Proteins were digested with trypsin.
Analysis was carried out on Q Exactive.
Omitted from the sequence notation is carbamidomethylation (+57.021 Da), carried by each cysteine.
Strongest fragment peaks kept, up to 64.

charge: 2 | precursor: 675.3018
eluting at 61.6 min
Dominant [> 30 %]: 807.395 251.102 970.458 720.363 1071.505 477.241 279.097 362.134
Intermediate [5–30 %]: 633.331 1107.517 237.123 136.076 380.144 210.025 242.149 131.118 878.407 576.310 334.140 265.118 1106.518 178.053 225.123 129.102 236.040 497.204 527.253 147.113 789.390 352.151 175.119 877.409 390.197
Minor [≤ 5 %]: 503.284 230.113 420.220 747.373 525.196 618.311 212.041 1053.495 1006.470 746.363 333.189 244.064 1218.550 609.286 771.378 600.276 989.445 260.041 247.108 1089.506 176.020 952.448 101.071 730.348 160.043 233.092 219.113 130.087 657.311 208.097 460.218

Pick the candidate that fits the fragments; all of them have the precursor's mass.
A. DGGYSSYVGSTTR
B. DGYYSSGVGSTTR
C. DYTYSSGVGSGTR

DYTYSSGVGSGTR, labeled C. How many b and y ions match? 1 for A, 1 for B and 12 for C.

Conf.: firm
Interpreted peaks:
imm. Y: 136.076
y1: 175.119
int(YT-CO): 237.123
int(YT-H2O): 247.108
a2: 251.102
int(YT): 265.118
b2: 279.097
y3: 333.189
a3: 352.151
b3-H2O: 362.134
b3: 380.144
y4: 420.220
y5-NH3: 460.218
y5: 477.241
b4-H2O: 525.196
y11-H2O^2: 527.253
y6: 576.310
y7: 633.331
y8: 720.363
y9-H2O: 789.390
y9: 807.395
y10-H2O: 952.448
y10: 970.458
y11-H2O: 1053.495
y11: 1071.505